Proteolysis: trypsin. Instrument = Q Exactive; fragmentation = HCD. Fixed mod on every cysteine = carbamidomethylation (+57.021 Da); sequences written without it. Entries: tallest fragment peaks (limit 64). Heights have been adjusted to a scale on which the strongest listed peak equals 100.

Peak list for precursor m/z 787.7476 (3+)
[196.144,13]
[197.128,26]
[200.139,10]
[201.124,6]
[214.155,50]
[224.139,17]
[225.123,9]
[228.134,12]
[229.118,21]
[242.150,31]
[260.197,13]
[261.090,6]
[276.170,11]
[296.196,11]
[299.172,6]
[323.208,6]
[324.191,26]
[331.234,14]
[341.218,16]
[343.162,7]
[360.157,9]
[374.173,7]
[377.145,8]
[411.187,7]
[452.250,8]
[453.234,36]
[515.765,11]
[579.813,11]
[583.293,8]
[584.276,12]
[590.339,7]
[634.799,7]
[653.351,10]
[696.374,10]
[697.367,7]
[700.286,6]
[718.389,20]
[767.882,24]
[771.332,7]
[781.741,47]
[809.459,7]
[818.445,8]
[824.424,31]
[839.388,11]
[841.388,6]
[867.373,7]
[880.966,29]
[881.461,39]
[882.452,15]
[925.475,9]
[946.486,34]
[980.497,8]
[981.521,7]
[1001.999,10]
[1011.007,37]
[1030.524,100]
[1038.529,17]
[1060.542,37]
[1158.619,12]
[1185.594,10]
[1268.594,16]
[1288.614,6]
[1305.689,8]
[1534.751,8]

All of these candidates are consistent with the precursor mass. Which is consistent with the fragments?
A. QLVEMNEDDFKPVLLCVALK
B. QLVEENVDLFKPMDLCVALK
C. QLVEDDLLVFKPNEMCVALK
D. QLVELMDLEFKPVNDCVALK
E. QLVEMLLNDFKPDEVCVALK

Select E (QLVEMLLNDFKPDEVCVALK).

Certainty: secure, 99%
Marked peaks: 1030.524: y(9); 214.155: a(2); 781.741: p-H2O+++; 881.461: y(15)++ iso1; 1011.007: y(17)++; 1060.542: y(18)++; 453.234: b(4)-NH3; 946.486: y(16)++; 824.424: y(14)++; 242.150: b(2); 880.966: y(15)++; 324.191: b(3)-NH3; 767.882: y(13)++; 229.118: int(VE); 1038.529: b(9)-H2O; 224.139: b(2)-H2O; 341.218: b(3); 331.234: y(3); 260.197: y(2); 1158.619: y(10); 584.276: b(5)-NH3; 228.134: int(LN); 515.765: y(9)++; 276.170: int(FK); 579.813: y(10)++; 696.374: b(6)-H2O; 1185.594: b(10)-H2O; 653.351: y(11)++; 200.139: int(LN-CO); 1001.999: y(17)-H2O++; 360.157: int(VEM); 225.123: b(2)-NH3; 377.145: int(NDF); 452.250: b(4)-H2O; 583.293: b(5)-H2O; 818.445: y(7); 1305.689: y(11); 1534.751: y(13); 590.339: y(5); 809.459: b(7)-H2O; 343.162: int(LND); 374.173: int(EML); 323.208: b(3)-H2O; 261.090: int(EM); 201.124: int(VE-CO)